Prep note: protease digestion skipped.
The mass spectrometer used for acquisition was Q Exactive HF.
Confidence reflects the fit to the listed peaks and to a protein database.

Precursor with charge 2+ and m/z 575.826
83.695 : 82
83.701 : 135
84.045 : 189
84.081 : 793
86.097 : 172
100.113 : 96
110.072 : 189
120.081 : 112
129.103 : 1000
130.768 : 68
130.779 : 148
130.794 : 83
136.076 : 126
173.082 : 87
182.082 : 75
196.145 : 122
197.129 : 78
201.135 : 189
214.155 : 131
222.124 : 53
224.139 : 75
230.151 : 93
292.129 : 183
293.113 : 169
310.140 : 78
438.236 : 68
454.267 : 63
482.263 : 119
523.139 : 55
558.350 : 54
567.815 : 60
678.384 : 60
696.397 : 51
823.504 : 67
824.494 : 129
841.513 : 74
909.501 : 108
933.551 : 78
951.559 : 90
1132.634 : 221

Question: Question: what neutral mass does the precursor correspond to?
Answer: Computed: 1149.637 Da. Method: (m/z − 1.00728) × 2.

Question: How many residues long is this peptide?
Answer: 9 residues long.

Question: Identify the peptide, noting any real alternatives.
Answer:
1. QLKELTKQY (confidence 0.99)

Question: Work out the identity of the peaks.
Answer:
immonium E-18	84.045
immonium K-17	84.081
immonium L/I	86.097
immonium Y	136.076
y1	182.082
a2	214.155
b2-18	224.139
y2-18	292.129
y2-17	293.113
y2	310.140
y3	438.236
b4-17	482.263
b6-17	696.397
b7-18	823.504
b7-17	824.494
b7	841.513
y7	909.501
b8-18	951.559